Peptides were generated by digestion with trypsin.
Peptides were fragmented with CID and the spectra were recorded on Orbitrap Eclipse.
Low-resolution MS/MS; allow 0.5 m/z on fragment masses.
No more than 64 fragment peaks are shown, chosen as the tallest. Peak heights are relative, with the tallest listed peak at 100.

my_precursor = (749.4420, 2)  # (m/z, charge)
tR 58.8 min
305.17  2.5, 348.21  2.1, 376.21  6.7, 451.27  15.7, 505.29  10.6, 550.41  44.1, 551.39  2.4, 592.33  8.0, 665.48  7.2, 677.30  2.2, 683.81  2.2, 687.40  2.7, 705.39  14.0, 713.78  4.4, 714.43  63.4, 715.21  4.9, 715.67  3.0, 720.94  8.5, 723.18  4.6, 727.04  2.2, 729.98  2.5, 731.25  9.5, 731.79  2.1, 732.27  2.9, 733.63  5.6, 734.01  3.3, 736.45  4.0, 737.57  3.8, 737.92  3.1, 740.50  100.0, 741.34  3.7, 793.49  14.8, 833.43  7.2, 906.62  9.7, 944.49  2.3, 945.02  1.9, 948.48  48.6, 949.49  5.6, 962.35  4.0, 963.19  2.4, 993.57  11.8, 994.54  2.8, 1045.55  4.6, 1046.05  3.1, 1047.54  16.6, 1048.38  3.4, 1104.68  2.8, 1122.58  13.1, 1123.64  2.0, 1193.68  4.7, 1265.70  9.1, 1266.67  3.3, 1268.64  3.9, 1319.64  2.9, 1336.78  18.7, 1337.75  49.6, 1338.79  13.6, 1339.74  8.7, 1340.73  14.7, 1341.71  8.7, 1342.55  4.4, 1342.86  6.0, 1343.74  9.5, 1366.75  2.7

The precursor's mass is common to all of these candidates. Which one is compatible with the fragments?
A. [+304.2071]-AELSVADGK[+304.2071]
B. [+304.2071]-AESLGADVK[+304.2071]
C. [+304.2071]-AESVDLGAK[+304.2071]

Answer: B
Matched b and y ions stand at 8 for A, 15 for B and 8 for C.

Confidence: 99%
Fragment assignments: 451.27 y1; 550.41 y2; 665.48 y3; 736.45 y4; 793.49 y5; 906.62 y6; 993.57 y7; 1122.58 y8; 376.21 b1; 505.29 b2; 592.33 b3; 705.39 b4; 833.43 b6; 948.48 b7; 1047.54 b8; 1104.68 y8-H2O; 687.40 b4-H2O; 348.21 a1; 740.50 precursor-H2O 2+; 551.39 y2 iso1; 949.49 b7 iso1; 994.54 y7 iso1; 1048.38 b8 iso1; 1123.64 y8 iso1